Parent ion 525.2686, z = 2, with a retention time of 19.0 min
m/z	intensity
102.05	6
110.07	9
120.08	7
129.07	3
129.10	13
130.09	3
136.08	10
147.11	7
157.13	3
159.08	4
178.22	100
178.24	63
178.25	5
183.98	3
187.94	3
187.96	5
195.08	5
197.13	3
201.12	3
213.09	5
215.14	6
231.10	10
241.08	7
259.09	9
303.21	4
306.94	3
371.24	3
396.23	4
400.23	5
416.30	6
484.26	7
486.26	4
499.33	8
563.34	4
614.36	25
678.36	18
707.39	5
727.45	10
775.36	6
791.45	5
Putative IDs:
  EEIDM[Oxidation]LRK (very strong, 99%)
Modified residues: oxidation on M5
Formula: C43H76N12O16S
Mass error: +0.3 ppm
Intensity explained: 33%
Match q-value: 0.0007
Observed mass: 1048.523 Da
Residues the ladder does not order: none
Marked peaks: 147.11: y1 | 303.21: y2 | 416.30: y3 | 563.34: y4 | 678.36: y5 | 791.45: y6 | 396.23: y6++ | 259.09: b2 | 129.10: y1-H2O | 130.09: y1-NH3 | 499.33: y4-CH4SO | 614.36: y5-CH4SO | 727.45: y6-CH4SO | 241.08: b2-H2O | 102.05: a1 | 231.10: a2

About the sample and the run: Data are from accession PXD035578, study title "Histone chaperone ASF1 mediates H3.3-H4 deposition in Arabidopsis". Derived from Arabidopsis thaliana. Recorded for this sample: strain: Col-0; method: IP-MS, 140 min gradient, Orbitrap. Digestion protease: trypsin. Fragmentation | HCD.